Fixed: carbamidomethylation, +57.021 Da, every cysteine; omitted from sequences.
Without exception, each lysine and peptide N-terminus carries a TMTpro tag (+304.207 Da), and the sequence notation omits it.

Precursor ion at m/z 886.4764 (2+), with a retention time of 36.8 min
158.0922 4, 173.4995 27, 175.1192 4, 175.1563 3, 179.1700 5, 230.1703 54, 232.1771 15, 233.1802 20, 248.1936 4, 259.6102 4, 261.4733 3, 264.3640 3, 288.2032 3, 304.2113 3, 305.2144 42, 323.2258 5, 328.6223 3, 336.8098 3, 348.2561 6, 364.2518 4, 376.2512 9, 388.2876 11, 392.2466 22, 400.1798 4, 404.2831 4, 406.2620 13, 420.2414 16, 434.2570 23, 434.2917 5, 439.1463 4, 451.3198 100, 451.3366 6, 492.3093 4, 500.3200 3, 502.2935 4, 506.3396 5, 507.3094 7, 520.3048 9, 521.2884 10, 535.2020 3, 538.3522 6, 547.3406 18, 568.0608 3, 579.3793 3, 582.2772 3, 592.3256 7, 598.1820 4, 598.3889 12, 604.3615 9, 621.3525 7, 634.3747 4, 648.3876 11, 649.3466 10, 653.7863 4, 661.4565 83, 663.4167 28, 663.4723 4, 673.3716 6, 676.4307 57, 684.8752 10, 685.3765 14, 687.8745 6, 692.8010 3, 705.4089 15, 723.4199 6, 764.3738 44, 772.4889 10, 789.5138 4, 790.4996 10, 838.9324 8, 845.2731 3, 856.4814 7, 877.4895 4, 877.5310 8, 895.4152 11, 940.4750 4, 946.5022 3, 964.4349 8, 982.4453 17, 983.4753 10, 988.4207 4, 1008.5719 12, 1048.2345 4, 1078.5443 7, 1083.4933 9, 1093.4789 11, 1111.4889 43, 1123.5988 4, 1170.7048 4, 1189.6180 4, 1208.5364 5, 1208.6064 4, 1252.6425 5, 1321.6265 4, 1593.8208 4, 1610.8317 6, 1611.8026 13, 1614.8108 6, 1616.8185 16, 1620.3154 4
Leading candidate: SQEDMSEPLK [99%]
Modified residues: only the fixed ones
Calculated mass: 1770.9319 Da
Protein's organism: Rattus norvegicus
Measured neutral mass: 1770.938 Da
Residues the ladder does not order: none
Peak labels:
451.32: y1
661.46: y3
790.50: y4
877.53: y5
1008.57: y6
1123.60: y7
1252.64: y8
392.25: b1
520.30: b2
649.35: b3
764.37: b4
895.42: b5
982.45: b6
1111.49: b7
1208.54: b8
1321.63: b9
434.29: y1-NH3
772.49: y4-H2O
502.29: b2-H2O
964.43: b6-H2O
1093.48: b7-H2O
364.25: a1
492.31: a2
621.35: a3
1083.49: a7
305.21: intact tag

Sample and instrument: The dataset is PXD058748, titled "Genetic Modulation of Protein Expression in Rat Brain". Sample source (organism): Rattus norvegicus. Recorded for this sample: material: whole brain. Peptides were generated by digestion with trypsin. Measured on Orbitrap Fusion (HCD).